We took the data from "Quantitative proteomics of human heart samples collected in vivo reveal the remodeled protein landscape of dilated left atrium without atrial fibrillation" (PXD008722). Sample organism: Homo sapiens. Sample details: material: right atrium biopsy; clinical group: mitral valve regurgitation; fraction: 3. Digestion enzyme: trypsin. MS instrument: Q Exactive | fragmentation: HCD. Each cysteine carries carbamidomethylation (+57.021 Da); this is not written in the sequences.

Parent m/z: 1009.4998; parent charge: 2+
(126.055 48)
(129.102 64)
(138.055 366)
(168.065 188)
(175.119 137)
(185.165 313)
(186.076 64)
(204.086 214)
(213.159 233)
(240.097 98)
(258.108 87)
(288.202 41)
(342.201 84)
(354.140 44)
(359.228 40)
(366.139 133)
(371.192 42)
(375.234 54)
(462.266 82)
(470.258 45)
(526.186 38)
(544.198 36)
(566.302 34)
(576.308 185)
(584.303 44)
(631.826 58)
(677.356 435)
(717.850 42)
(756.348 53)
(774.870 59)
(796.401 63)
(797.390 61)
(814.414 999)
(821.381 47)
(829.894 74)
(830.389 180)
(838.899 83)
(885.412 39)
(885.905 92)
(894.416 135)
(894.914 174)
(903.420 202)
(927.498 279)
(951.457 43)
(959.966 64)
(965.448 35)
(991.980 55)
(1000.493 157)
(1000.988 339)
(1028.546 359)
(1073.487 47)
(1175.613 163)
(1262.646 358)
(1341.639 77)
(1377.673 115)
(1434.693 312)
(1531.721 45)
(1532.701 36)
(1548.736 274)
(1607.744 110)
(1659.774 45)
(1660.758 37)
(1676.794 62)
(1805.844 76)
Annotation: y1+ 175.119, a2+ 185.165, b2+ 213.159, int. EQ-H2O 240.097, int. EQ 258.108, y2+ 288.202, b3+ 342.201, int. IEQ 371.192, y3+ 375.234, y4+ 462.266, b4+ 470.258, y5+ 576.308, b5+ 584.303, y11++ 631.826, y6+ 677.356, y13++ 717.850, b7+ 756.348, y14++ 774.870, y7-H2O+ 796.401, y7-NH3+ 797.390, y7+ 814.414, y15-H2O++ 829.894, y15-NH3++ 830.389, y15++ 838.899, y16-H2O++ 894.416, y16-NH3++ 894.914, y16++ 903.420, y8+ 927.498, y17-NH3++ 951.457, y17++ 959.966, p-H2O++ 1000.493, p-NH3++ 1000.988, y9+ 1028.546, b10-H2O+ 1073.487, y10+ 1175.613, y11+ 1262.646, b12+ 1341.639, y12+ 1377.673, y13+ 1434.693, y14-NH3+ 1531.721, y14+ 1548.736, y15-NH3+ 1659.774, y15+ 1676.794, y16+ 1805.844
Hits:
  VIEQNGDSFTIHTNSSLR, probability 0.99
Calculated mass: 2016.9865 Da; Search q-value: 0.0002; Source protein: Retinoid-binding protein 7 (RBP7, Q96R05); Position in protein: 42-59; Observed mass: 2016.985 Da; Residues the ladder does not order: none